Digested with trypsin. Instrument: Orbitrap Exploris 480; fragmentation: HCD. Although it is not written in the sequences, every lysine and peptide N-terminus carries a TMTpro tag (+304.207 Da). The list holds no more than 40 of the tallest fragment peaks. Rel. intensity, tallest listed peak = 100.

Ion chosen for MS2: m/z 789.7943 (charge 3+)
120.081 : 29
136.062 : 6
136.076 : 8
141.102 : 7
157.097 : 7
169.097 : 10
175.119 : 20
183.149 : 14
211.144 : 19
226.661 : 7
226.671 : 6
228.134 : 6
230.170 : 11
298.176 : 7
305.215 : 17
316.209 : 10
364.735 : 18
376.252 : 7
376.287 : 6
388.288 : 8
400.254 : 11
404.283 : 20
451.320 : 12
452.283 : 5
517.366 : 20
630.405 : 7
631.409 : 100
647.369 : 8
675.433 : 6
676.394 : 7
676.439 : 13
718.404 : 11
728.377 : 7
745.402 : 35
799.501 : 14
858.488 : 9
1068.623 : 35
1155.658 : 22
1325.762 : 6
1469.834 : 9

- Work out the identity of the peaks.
  y1 +R (175.119), y7 (745.402), y8 +L (858.488), y10 +PL (1068.623), y11 +S (1155.658), y13 +GL (1325.762), b1 +V (404.283), b2 +I (517.366), b3 +N (631.409), b5 +PA (799.501), y7-NH3 (728.377), a1 (376.287), int. PA-CO (141.102), int. VG (157.097), int. PA (169.097), int. PL-CO (183.149), int. PL (211.144), int. IN (228.134), int. LSP (298.176), intact tag (305.215)

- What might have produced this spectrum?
  1. VINPAVGSGLSPLLPLAMSAR	very high

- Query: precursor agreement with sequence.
  That is an error of -2.9 ppm, since the calculated m/z is 789.7966.

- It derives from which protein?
  Coiled-coil domain-containing protein 22 (CCDC22, O60826), residues 44 to 64.

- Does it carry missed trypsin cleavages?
  No.